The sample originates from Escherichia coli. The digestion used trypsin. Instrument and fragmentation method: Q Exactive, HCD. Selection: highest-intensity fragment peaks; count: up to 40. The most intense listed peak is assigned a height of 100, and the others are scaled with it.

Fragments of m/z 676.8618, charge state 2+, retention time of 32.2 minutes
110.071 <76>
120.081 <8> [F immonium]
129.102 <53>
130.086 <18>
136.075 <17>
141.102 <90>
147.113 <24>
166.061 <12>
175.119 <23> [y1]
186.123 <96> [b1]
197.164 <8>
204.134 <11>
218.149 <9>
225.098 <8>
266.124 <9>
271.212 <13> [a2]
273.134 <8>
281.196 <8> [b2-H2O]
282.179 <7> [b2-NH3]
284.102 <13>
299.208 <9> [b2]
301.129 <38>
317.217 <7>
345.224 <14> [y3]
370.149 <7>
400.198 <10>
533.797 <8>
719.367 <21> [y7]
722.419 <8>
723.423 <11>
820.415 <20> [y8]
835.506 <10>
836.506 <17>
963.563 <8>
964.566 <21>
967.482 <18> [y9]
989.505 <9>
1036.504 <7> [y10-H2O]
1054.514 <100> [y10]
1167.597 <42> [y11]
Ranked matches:
- (cam)-KLSFTGSTEIGR - toss-up
- K(cam)LSFTGSTEIGR - long shot
The fragments leave the site open.
Protein: Succinate-semialdehyde dehydrogenase [NADP(+)] GabD (gabD, P25526)